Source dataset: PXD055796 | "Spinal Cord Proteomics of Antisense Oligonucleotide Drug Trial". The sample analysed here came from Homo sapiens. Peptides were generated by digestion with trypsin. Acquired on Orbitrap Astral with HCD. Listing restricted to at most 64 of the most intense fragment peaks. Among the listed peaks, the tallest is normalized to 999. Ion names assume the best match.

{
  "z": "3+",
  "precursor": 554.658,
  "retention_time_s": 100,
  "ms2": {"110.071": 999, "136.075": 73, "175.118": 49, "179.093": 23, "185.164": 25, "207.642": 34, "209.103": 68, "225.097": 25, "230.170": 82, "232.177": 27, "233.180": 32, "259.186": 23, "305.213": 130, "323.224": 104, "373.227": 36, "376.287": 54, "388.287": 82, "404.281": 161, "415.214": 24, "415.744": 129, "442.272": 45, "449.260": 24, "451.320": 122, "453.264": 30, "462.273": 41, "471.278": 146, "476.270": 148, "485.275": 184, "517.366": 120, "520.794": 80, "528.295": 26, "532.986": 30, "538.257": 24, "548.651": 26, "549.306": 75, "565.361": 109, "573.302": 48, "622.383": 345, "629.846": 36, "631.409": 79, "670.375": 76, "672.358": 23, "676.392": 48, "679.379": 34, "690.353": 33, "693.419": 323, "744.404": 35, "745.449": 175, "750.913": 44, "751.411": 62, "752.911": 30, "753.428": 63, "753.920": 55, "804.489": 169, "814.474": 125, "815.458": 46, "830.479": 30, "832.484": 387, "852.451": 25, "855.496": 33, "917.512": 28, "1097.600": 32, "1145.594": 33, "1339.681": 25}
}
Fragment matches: 110.071 = imm H, 209.103 = internal HA, 225.097 = internal SH, 305.213 = tag ion, 376.287 = a1, 404.281 = b1, 415.744 = y5++, 451.320 = y1, 476.270 = b7-H2O++, 485.275 = b7++, 517.366 = b2, 520.794 = b8++, 548.651 = precursor-H2O+++, 549.306 = b9++, 565.361 = y2, 573.302 = y9++, 622.383 = y3, 629.846 = y10++, 631.409 = b3, 676.392 = y4-NH3, 693.419 = y4, 745.449 = b5, 804.489 = a6, 814.474 = b6-H2O, 815.458 = b6-NH3, 830.479 = y5, 832.484 = b6, 917.512 = y6, 1097.600 = b9, 1145.594 = y9
Putative peptide: [TMTpro]-VINGGSHAGNK[TMTpro] (confidence 0.99)
Cleavages seen: 9 of 10
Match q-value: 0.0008
Peptide ends: one end was not made by the enzyme
Residues the ladder does not order: none